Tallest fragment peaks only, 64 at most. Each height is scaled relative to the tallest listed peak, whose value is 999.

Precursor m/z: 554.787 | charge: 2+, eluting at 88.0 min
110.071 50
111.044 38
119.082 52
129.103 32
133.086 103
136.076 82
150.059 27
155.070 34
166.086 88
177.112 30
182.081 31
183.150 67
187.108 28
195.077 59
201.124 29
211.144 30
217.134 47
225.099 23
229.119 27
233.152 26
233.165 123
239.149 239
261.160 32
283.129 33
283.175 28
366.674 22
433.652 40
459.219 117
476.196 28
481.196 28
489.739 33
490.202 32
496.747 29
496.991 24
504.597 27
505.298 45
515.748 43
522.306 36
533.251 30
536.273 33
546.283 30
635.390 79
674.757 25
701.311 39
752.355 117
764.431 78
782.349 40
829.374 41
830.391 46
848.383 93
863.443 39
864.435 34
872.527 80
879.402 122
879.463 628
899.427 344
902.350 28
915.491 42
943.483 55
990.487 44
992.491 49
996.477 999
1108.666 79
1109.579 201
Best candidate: TQDELRSLF (99%)
PTMs: none; Calculated mass: 1107.5560 Da; Explained intensity: 22%; Cleavages seen: 6 of 8; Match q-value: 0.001; From protein: ELAV-like protein 1 (ELAVL1, Q15717); Residues: 32-40; Species: Homo sapiens; Neutral mass: 1107.559 Da
Fragment annotation:
y1 166.086
y2-H2O 261.160
y4 522.306
precursor-NH3²⁺ 546.283
y5 635.390
y6 764.431
b7 830.391
y7 879.463
a8 915.491
b8 943.483
y8-NH3 990.487

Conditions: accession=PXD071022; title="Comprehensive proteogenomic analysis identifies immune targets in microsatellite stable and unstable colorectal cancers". organism=Homo sapiens. Conditions of this sample: material: primary tumor tissue (colon); clinical group: colorectal adenocarcinoma; extract: HLA class I peptides (W6/32 immunoprecipitation). The samples were not digested with a protease. These spectra were measured on Orbitrap Ascend.